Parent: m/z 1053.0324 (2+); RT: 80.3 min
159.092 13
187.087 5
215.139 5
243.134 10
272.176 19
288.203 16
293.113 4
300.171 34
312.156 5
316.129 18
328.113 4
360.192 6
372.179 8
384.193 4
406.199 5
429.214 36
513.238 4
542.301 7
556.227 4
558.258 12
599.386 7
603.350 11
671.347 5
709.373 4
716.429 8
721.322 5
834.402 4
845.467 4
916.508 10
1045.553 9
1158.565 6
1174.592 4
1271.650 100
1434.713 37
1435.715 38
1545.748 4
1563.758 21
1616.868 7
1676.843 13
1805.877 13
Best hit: IWELEYPEEAEISLDRL (99%)
Mods: none
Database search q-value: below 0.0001
Order not fixed by the main ion series: I1-W2, S13-D15, R16-L17
Fragment matches: [(288.203, "y(2)"), (603.350, "y(5)"), (716.429, "y(6)"), (845.467, "y(7)"), (916.508, "y(8)"), (1045.553, "y(9)"), (1174.592, "y(10)"), (1271.650, "y(11)"), (1434.713, "y(12)"), (1563.758, "y(13)"), (1676.843, "y(14)"), (1805.877, "y(15)"), (300.171, "b(2)"), (429.214, "b(3)"), (542.301, "b(4)"), (671.347, "b(5)"), (834.402, "b(6)"), (1545.748, "y(13)-H2O"), (272.176, "a(2)"), (215.139, "int(EL-CO)"), (243.134, "int(EL)"), (293.113, "int(EY)"), (316.129, "int(WE)"), (372.179, "int(ELE)"), (406.199, "int(LEY)"), (556.227, "int(PEEAE)"), (558.258, "int(WELE)"), (159.092, "immonium W"), (1435.715, "y(12) isotope")]

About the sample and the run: Enzymatic digestion was performed using trypsin. Which fragmentation method? HCD.